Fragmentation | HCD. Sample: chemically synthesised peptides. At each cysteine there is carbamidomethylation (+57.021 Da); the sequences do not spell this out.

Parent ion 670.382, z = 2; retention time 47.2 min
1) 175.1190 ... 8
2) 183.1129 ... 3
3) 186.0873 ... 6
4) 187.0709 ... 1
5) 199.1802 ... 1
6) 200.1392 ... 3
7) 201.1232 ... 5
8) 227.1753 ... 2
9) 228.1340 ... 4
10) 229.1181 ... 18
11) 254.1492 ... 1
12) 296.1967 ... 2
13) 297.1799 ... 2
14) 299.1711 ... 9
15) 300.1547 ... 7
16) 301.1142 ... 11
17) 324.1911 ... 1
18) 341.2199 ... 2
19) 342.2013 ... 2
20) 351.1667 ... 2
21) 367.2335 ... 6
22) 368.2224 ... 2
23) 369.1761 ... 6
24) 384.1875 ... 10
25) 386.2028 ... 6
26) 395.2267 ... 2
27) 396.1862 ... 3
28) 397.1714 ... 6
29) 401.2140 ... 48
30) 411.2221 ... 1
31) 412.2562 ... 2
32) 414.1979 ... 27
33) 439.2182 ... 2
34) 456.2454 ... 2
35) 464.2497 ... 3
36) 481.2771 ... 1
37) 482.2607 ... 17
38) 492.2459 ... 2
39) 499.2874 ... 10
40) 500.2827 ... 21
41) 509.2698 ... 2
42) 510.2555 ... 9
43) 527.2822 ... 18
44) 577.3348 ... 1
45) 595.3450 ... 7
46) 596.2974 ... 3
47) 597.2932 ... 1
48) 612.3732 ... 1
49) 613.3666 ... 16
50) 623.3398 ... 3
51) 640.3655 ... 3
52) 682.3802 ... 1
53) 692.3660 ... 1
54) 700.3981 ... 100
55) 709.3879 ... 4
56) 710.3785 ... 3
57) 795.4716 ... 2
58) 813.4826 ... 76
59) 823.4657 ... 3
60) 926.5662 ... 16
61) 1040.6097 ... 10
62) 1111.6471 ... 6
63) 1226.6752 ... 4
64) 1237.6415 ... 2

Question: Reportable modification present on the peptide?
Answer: No, none.

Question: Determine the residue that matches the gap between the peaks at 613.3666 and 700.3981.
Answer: For a gap of 87.0315, the match is serine (S), with residue mass 87.0320.

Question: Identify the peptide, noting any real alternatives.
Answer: LDANLISLVPER - 0.99

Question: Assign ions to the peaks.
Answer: y1 (175.12), int. AN (186.09), int. DA (187.07), int. LI-CO (199.18), int. NL-CO (200.14), a2 (201.12), int. LI (227.18), int. NL (228.13), b2 (229.12), int. ANL (299.17), b3 (300.15), int. DAN (301.11), int. NLI (341.22), y3-NH3 (384.19), a4 (386.20), b4-H2O (396.19), b4-NH3 (397.17), y3 (401.21), int. ANLI (412.26), b4 (414.20), a5 (499.29), y4 (500.28), b5-H2O (509.27), b5-NH3 (510.26), b5 (527.28), a6 (612.37), y5 (613.37), b6-NH3 (623.34), b6 (640.37), y6 (700.40), b7-H2O (709.39), b7-NH3 (710.38), y7-H2O (795.47), y7 (813.48), y8 (926.57), y9 (1040.61), y10 (1111.65), y11 (1226.68)